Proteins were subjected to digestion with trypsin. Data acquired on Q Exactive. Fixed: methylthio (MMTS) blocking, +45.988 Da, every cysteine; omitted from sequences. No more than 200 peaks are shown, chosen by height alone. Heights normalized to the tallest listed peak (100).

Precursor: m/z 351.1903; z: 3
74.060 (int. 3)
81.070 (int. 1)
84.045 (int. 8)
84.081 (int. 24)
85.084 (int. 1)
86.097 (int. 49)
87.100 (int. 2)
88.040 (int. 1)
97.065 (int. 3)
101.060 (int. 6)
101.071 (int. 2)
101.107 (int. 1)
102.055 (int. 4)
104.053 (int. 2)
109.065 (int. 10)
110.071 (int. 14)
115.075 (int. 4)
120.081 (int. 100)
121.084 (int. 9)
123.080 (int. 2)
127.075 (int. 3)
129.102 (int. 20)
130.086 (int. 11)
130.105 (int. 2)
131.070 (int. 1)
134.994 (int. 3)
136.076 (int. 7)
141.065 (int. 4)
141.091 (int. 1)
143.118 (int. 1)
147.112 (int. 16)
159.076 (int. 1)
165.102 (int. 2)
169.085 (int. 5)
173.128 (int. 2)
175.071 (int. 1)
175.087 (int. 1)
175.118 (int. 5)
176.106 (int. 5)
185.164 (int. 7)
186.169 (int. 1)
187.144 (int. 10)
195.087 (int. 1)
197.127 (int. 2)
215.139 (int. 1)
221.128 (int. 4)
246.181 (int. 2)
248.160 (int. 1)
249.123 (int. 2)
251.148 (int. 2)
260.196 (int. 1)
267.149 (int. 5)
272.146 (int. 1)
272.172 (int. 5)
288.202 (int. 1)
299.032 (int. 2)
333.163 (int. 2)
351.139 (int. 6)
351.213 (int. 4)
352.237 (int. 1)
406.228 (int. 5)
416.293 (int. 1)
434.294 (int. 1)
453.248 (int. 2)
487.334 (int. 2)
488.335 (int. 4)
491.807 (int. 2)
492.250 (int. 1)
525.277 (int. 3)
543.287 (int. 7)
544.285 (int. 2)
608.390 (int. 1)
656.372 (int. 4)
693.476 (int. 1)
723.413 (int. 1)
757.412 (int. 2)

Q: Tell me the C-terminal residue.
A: K (lysine).

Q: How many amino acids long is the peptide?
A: A total of 9 residues.

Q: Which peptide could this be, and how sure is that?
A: FFTLHTGTK
Match probability: 0.99
Other candidates: nothing close

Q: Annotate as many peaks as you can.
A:
imm. F	120.081
imm. L/I	86.097
imm. K-NH3	84.081
y1-H2O	129.102
y1	147.112
imm. H	110.071
y1-NH3	130.086
internal TL-CO	187.144
imm. F iso1	121.084
y5	543.287
a2	267.149
y4	406.228
internal FT-CO	221.128
internal TG-H2O	141.065
y6	656.372
y5-H2O	525.277
y1²⁺	74.060
imm. L/I iso1	87.100
y1-H2O iso1	130.105
internal FT	249.123
internal LH	251.148
internal TL-H2O	197.127
y7	757.412
y5 iso1	544.285
internal TG	159.076
y5²⁺	272.146
internal TL	215.139
y2	248.160
imm. K	101.107
imm. K-NH3 iso1	85.084

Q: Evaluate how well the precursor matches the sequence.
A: Calculation gives m/z 351.1906, hence an error of -0.7 ppm.